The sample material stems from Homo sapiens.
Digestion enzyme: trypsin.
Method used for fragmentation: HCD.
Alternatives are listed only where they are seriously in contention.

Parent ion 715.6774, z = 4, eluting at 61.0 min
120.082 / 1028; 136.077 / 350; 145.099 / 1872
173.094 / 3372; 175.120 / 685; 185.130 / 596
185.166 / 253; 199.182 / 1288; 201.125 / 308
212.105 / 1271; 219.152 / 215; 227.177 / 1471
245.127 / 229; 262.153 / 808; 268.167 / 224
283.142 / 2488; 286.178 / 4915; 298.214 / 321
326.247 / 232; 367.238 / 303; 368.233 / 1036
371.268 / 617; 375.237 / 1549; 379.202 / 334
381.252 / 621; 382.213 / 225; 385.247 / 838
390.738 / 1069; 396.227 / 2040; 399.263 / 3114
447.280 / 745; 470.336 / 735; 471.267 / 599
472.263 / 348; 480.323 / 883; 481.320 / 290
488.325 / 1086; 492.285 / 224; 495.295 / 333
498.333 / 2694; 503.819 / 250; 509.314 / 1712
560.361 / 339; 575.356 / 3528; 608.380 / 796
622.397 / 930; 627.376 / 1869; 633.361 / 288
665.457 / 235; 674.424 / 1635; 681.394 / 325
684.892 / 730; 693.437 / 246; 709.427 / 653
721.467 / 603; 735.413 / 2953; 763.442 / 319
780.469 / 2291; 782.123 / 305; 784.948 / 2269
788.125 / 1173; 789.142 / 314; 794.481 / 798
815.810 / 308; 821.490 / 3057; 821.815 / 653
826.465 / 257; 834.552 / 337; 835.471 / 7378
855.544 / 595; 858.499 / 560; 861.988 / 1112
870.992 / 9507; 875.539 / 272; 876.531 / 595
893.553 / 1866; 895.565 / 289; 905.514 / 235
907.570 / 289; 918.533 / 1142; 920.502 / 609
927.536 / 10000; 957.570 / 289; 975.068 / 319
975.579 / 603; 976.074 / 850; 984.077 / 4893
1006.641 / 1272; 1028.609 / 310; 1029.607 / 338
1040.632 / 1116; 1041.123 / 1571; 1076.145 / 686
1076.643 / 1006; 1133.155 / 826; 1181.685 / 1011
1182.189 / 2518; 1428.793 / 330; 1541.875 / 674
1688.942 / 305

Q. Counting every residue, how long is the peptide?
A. 26 residues long.

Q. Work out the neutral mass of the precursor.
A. 2858.680 Da, where the mass equals 4 times (m/z − 1.00728).

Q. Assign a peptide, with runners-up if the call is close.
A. TALLVPNALIIATVTDRYIFVSLLSR - secure, 99%

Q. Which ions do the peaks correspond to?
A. 927.54 (y16++), 870.99 (y15++), 835.47 (y14++), 286.18 (b3), 984.08 (y17++), 575.36 (y5), 173.09 (b2), 399.26 (b4), 821.49 (y7), 735.41 (y12++), 498.33 (b5), 1182.19 (y21++ M+1), 283.14 (internal-PNA), 780.47 (b8), 784.95 (y13++), 396.23 (internal-PNAL), 145.10 (a2), 627.38 (y10++), 893.55 (b9), 509.31 (internal-PNALI), 674.42 (y6), 375.24 (y3), 227.18 (internal-LL), 199.18 (internal-LL-CO), 1006.64 (b10), 212.11 (internal-PN), 788.13 (y21+++), 918.53 (y16-H2O++), 861.99 (y15-H2O++), 488.33 (y4), 120.08 (immonium F), 1181.69 (y21++), 1076.64 (y19++ M+1), 622.40 (internal-PNALII), 480.32 (b5-H2O), 385.25 (internal-IATV), 1133.16 (y20++), 262.15 (y2), 470.34 (a5), 684.89 (y11++), 1076.15 (y19++), 175.12 (y1), 709.43 (b7), 381.25 (b4-H2O), 371.27 (a4), 185.13 (internal-AL), 876.53 (b9-NH3), 136.08 (immonium Y), 298.21 (internal-ALL), 763.44 (b8-NH3), 975.07 (y17-H2O++), 201.13 (internal-TV), 875.54 (b9-H2O), 826.47 (y14-H2O++), 326.25 (internal-LLV), 245.13 (y2-NH3), 382.21 (internal-VPNA), 268.17 (b3-H2O)

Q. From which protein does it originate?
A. GRAM domain-containing protein 2B (GRAMD2B, Q96HH9), residues 178 to 203.

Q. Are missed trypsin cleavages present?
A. No cut occurred after R17, so the count is 1.

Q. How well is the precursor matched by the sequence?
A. The calculated value is m/z 715.6731, and the resulting error is +6.0 ppm.